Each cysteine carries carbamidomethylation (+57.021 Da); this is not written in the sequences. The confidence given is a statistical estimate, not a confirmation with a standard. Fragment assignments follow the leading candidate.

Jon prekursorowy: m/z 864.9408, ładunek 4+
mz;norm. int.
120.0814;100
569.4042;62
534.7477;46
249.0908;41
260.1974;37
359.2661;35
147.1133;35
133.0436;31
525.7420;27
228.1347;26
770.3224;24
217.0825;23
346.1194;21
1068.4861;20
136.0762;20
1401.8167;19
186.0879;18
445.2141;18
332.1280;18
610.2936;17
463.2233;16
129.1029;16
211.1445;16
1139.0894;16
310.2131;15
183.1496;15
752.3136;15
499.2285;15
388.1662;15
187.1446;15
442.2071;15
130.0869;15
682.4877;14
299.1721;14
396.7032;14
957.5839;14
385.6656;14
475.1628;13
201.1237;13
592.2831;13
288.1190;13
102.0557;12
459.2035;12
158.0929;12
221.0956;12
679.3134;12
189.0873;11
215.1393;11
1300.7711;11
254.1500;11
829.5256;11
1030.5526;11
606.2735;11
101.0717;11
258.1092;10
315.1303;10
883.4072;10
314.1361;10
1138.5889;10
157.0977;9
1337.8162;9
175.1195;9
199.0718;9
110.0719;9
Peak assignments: 147.11: y1 +K | 260.20: y2 +L | 359.27: y3 +V | 569.40: y5 +PI | 682.49: y6 +L | 829.53: y7 +M[+15.9949] | 957.58: y8 +Q | 1300.77: y10 +TK[+114.0429] | 1401.82: y11 +T | 1030.55: y17(2+) | 1138.59: y19(2+) +SE | 249.09: b2 +M[+15.9949]T | 463.22: b4 +TL | 610.29: b5 +F | 770.32: b6 +C | 883.41: b7 +I | 1068.49: b9 +NA | 129.10: y1-18 | 130.09: y1-17 | 1337.82: y11-64 | 332.13: b3-18 | 445.21: b4-18 | 592.28: b5-18 | 752.31: b6-18 | 221.10: a2 | 158.09: int(NA-28) | 183.15: int(LP-28) | 186.09: int(NA) | 187.14: int(TL-28) | 189.09: int(SE-28) | 199.07: int(SE-18) | 201.12: int(LS) | 211.14: int(LP) | 215.14: int(TL) | 217.08: int(SE) | 228.13: int(IN) | 258.11: int(QE) | 288.12: int(SEA) | 299.17: int(INA) | 310.21: int(PIV) | 315.13: int(GQE) | 346.12: int(CGQ) | 388.17: int(CIN) | 459.20: int(CINA) | 475.16: int(CGQE) | 101.07: Q immonium | 102.06: E immonium | 120.08: F immonium | 133.04: C(cam) immonium | 1139.09: y19(2+) iso1
Leading candidate: M[+15.9949]TTLFCINALSEACGQEITTK[+114.0429]QM[+15.9949]LPIVLK - 0.99
Modifications: oxidation on M1, a diglycine remnant of ubiquitin on K21 and oxidation on M23; Elemental formula: C148H250N38O48S4; Monoisotopic mass: 3455.7173 Da; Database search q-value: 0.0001; Protein: Serine/threonine-protein phosphatase 2A 65 kDa regulatory subunit A beta isoform (PPP2R1B, P30154); Organism: Homo sapiens; Precursor neutral mass: 3455.734 Da

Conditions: Sampled organism(s): Homo sapiens. The study develops a data-independent acquisition workflow for antibody-enriched diGly (ubiquitin remnant) peptides and applies it to TNF signaling and the circadian ubiquitinome in human cell lines. Sample details: strain: U2OS; material: cells; treatment: MG132 (proteasome inhibitor); dose: 10 µM; time: 4 h; medium: DMEM with 10% fetal bovine serum; extract: diGly (K-ε-GG) antibody enrichment; fraction: pool P2. Digested with trypsin. Fragment spectra were generated by HCD and measured on Q Exactive.